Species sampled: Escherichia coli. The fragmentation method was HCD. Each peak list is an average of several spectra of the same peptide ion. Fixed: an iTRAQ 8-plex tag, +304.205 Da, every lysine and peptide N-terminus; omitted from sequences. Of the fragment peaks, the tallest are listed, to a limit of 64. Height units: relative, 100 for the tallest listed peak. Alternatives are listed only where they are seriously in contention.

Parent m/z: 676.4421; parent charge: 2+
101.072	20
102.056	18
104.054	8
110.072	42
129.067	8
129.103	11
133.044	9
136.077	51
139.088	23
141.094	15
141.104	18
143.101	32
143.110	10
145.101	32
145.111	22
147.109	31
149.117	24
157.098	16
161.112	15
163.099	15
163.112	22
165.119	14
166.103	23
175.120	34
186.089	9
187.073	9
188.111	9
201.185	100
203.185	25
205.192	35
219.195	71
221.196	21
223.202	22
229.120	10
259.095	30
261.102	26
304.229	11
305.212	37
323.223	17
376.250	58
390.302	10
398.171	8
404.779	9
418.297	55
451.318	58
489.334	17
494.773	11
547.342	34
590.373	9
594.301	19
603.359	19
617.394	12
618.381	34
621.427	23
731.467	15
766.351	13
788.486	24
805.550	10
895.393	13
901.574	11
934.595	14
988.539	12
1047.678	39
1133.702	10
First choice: LEALGIK 99%
PTMs: only the fixed ones
Theoretical neutral mass: 1350.8696 Da
Source protein: Erythronate-4-phosphate dehydrogenase (pdxB, P05459)
Location: 135-141
Organism: Escherichia coli
Order taken from the database: none
Ions assigned:
y1+: 451.318
y3+: 621.427
y5+: 805.550
y6+: 934.595
b1+: 418.297
b2+: 547.342
b3+: 618.381
b4+: 731.467
b5+: 788.486
b6+: 901.574
a1+: 390.302
imm E: 102.056
intact tag: 305.212